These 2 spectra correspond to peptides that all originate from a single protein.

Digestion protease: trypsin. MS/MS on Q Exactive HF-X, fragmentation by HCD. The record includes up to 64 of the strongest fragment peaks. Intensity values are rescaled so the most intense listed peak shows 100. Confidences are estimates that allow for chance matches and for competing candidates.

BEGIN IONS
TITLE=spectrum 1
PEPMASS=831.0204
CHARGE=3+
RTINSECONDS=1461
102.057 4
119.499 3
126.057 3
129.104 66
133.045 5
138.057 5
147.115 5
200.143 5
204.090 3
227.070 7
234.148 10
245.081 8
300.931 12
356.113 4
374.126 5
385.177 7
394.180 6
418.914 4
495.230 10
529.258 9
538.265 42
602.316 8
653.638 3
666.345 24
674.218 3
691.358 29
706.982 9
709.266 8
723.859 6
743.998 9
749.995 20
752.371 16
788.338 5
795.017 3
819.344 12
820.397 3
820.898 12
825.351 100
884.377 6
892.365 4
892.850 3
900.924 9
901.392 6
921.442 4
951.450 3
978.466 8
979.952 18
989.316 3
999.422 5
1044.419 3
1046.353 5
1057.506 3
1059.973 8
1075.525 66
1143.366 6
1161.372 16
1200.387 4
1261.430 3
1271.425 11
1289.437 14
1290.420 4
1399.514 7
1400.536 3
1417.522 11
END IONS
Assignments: [(147.115, "y1"), (234.148, "y2"), (394.180, "y3"), (495.230, "y4"), (691.358, "y6"), (820.397, "y7"), (921.442, "y8"), (978.466, "y9"), (1075.525, "y10"), (538.265, "y10^2"), (602.316, "y11^2"), (666.345, "y13^2"), (245.081, "b2"), (374.126, "b3"), (989.316, "b8"), (1046.353, "b9"), (129.104, "y1-H2O"), (1057.506, "y10-H2O"), (529.258, "y10-H2O^2"), (227.070, "b2-H2O"), (356.113, "b3-H2O"), (674.218, "b6-H2O"), (1143.366, "b10-NH3"), (1200.387, "b11-NH3"), (1271.425, "b12-NH3"), (1399.514, "b13-NH3"), (102.057, "a1"), (825.351, "precursor-NH3^3"), (200.143, "int(AK)"), (385.177, "int(PGTE)"), (133.045, "immonium C(cam)")]
Interpretation: EDEC(+57.02)GTC(+57.02)HGNGAKPGTEPVTC(+57.02)SK - 90%

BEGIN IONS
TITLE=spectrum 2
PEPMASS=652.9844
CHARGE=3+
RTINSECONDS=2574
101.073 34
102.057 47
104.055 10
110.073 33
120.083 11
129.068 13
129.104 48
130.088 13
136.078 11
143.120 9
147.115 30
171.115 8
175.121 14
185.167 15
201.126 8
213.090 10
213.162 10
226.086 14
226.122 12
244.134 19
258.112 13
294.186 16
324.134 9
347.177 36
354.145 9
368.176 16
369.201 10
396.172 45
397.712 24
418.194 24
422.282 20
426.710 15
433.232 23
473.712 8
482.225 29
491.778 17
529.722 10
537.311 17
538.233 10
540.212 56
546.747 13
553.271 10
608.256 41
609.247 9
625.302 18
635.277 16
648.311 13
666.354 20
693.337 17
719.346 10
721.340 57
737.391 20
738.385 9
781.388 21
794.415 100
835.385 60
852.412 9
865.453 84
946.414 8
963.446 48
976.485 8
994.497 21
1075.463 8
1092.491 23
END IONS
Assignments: [(147.115, "y1"), (294.186, "y2"), (422.282, "y3"), (537.311, "y4"), (666.354, "y5"), (737.391, "y6"), (369.201, "y6^2"), (794.415, "y7"), (397.712, "y7^2"), (865.453, "y8"), (433.232, "y8^2"), (994.497, "y9"), (781.388, "y14^2"), (396.172, "b3"), (608.256, "b5"), (721.340, "b6"), (835.385, "b7"), (418.194, "b7^2"), (963.446, "b8"), (482.225, "b8^2"), (1092.491, "b9"), (546.747, "b9^2"), (129.104, "y1-H2O"), (130.088, "y1-NH3"), (976.485, "y9-H2O"), (553.271, "y10-NH3^2"), (946.414, "b8-NH3"), (473.712, "b8-NH3^2"), (1075.463, "b9-NH3"), (538.233, "b9-NH3^2"), (368.176, "a3"), (129.068, "int(AG)"), (213.090, "int(PD)"), (244.134, "int(DK)"), (258.112, "int(QE)"), (101.073, "immonium Q"), (102.057, "immonium E"), (110.073, "immonium H"), (120.083, "immonium F")]
Interpretation: (-17.03)-QFHPDINQEAGAEDKFK - 99%

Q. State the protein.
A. Chaperone protein DnaJ (dnaJ, A0A2R7ZZS2, Carnobacterium divergens).

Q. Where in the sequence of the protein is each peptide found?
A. QFHPDINQEAGAEDKFK (31-47), EDECGTCHGNGAKPGTEPVTCSK (152-174).

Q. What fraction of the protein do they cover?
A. They cover 40 of 391 residues (10%).